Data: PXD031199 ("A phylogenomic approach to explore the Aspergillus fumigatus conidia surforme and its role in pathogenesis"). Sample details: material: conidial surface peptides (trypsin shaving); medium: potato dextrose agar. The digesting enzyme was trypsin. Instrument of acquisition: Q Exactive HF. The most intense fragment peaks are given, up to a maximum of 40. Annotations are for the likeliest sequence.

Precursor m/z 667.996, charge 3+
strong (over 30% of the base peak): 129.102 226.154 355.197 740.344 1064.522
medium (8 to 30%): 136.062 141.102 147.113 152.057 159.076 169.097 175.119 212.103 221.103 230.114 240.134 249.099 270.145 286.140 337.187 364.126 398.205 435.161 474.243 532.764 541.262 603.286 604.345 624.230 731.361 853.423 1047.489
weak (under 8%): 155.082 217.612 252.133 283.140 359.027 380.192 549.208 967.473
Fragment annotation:
* 159.076 = a2
* 175.119 = y1
* 252.133 = internal PAT-H2O
* 270.145 = internal PAT
* 337.187 = internal PKE-H2O
* 355.197 = internal PKE
* 380.192 = internal LHE
* 398.205 = internal PATQ
* 474.243 = y4
* 532.764 = y9²⁺
* 541.262 = b5
* 603.286 = y5
* 731.361 = y13²⁺
* 740.344 = y6
* 853.423 = y7
* 967.473 = y8
* 1047.489 = y9-NH3
* 1064.522 = y9
Best candidate: DAPKEPATQPNLHENNAR
Conf.: 0.90
Next best: nothing close
Modifications: none
Share of listed intensity explained: 48%
Bond coverage: 8 of 17
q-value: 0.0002